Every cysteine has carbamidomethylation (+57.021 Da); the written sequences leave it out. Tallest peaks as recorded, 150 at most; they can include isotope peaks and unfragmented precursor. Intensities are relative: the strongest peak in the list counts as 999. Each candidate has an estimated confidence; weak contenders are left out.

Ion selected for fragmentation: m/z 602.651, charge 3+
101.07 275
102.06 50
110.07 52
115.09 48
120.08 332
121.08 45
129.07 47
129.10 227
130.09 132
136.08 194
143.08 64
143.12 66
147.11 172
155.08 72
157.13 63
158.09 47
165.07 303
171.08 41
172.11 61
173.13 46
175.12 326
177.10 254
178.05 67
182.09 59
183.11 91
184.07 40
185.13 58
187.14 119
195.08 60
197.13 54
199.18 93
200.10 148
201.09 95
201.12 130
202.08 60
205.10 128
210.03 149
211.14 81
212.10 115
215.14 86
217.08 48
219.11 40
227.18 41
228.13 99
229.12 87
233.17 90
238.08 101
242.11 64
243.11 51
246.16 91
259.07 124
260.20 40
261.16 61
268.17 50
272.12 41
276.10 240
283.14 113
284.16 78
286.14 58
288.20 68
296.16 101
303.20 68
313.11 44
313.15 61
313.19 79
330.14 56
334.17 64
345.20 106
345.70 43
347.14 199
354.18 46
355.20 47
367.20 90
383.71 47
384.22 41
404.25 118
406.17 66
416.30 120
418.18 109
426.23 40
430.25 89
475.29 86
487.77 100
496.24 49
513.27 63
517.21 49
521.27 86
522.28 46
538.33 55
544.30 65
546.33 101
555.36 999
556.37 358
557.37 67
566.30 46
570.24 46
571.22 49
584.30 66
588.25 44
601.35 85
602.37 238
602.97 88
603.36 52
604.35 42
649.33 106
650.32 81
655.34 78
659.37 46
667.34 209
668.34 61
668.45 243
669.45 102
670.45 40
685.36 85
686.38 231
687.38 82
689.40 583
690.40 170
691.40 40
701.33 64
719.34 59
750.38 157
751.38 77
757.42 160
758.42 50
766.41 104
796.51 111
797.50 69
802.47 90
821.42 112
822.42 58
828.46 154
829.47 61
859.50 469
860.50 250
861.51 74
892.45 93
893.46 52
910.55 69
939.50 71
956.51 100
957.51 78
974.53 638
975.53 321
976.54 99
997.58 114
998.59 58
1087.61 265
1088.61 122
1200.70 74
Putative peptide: M(ox)QAASTLIDGLSGEKIR (confidence 0.99)
Formula: C75H132N22O27S | Bond coverage: 12 of 16 | Protein's organism: Homo sapiens | Stretches of unproven order: M1-Q2, S5-T6, S12-E14
Fragment annotation: 175.12 = y1, 288.20 = y2, 416.30 = y3, 689.40 = y6, 345.20 = y6 2+, 802.47 = y7, 859.50 = y8, 430.25 = y8 2+, 974.53 = y9, 487.77 = y9 2+, 1087.61 = y10, 544.30 = y10 2+, 1200.70 = y11, 276.10 = b2, 347.14 = b3, 418.18 = b4, 719.34 = b7, 158.09 = y1-NH3, 956.51 = y9-H2O, 686.38 = y13-NH3 2+, 757.42 = y15-NH3 2+, 212.10 = b2-CH4SO, 259.07 = b2-NH3, 283.14 = b3-CH4SO, 354.18 = b4-CH4SO, 588.25 = b6-H2O, 655.34 = b7-CH4SO, 701.33 = b7-H2O, 286.14 = IDG internal, 101.07 = immonium Q, 102.06 = immonium E, 345.70 = y6 2+ isotope, 690.40 = y6 isotope, 691.40 = y6 2nd isotope, 860.50 = y8 isotope, 861.51 = y8 2nd isotope, 957.51 = y9-H2O isotope, 975.53 = y9 isotope, 976.54 = y9 2nd isotope, 1088.61 = y10 isotope

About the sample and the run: The sample comes from Homo sapiens. Protein digestion was performed with trypsin. Fragmentation technique: HCD.